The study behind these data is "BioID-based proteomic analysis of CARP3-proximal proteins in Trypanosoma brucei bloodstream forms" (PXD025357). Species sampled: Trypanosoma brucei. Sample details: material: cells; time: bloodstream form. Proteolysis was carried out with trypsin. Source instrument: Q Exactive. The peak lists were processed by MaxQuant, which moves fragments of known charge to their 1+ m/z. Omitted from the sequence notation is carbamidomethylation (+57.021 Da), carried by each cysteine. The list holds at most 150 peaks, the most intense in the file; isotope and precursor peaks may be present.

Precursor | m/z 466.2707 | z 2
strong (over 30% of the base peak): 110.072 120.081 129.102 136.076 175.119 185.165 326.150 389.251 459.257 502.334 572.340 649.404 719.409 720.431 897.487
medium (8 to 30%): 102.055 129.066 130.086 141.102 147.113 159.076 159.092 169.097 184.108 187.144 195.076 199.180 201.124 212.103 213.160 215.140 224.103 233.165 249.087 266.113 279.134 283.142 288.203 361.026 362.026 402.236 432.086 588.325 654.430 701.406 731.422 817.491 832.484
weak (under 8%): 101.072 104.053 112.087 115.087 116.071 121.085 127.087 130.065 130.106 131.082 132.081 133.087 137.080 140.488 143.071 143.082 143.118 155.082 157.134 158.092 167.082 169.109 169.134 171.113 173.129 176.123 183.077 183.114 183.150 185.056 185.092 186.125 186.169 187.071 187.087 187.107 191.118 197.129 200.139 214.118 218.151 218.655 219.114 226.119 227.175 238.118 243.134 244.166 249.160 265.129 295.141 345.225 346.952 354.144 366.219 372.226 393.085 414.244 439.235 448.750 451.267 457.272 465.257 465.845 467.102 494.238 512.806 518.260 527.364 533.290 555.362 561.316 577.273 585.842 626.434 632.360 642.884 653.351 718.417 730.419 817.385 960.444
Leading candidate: NPAFITLR (99%)
PTMs: none
Theoretical neutral mass: 930.5287 Da
Bond coverage: 7 of 7
Protein: Prohibitin (Tb10.70.2920, Q4FKP3)
Protein positions: 252-259
Taxon: Trypanosoma brucei
Stretches of unproven order: none
Labelled peaks: 112.09 imm. R-NH3, 120.08 imm. F, 121.09 imm. F M+1, 158.09 y1-NH3+, 175.12 y1+, 176.12 y1+ M+1, 184.11 a2+, 195.08 b2-NH3+, 212.10 b2+, 265.13 b3-H2O+, 266.11 b3-NH3+, 283.14 b3+, 288.20 y2+, 372.23 y3-NH3+, 389.25 y3+, 502.33 y4+, 649.40 y5+, 817.49 y7+